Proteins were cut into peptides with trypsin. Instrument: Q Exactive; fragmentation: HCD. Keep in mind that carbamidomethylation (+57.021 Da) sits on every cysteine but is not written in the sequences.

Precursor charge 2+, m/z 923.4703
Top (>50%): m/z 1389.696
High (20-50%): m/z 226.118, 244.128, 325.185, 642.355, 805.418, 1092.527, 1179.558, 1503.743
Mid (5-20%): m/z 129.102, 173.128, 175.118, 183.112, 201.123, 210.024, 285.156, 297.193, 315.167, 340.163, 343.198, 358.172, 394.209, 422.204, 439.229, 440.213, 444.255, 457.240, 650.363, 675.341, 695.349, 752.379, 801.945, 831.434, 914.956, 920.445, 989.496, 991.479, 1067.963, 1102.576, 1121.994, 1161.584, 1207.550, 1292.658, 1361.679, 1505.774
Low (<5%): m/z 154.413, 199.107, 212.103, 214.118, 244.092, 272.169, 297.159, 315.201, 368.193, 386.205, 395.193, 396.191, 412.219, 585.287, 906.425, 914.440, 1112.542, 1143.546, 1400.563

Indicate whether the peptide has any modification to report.
No.

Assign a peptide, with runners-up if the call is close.
AATVNPISTADYPTPATR [99%]

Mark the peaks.
ion	m/z
y13	1389.696
y11	1179.558
y14	1503.743
y6	642.355
y7	805.418
b4-H2O	325.185
y10	1092.527
b3-H2O	226.118
b3	244.128
y4	444.255
y13++	695.349
y8	920.445
y9	991.479
b5-H2O	439.229
int. TVN	315.167
b5-NH3	440.213
b5	457.240
y1	175.118
y12	1292.658
y14++	752.379
b4	343.198
int. TV-CO	173.128
int. TV	201.123
precursor-NH3++	914.956
int. TV-H2O	183.112
a4	315.201
int. ATVN	386.205
int. TVNP	412.219
int. VN	214.118
int. PISTAD	585.287
int. PT	199.107
int. NP	212.103

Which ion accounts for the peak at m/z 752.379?
That's y14++ at m/z 752.379, in other words the last 14 residues (NPISTADYPTPATR), charge 2+.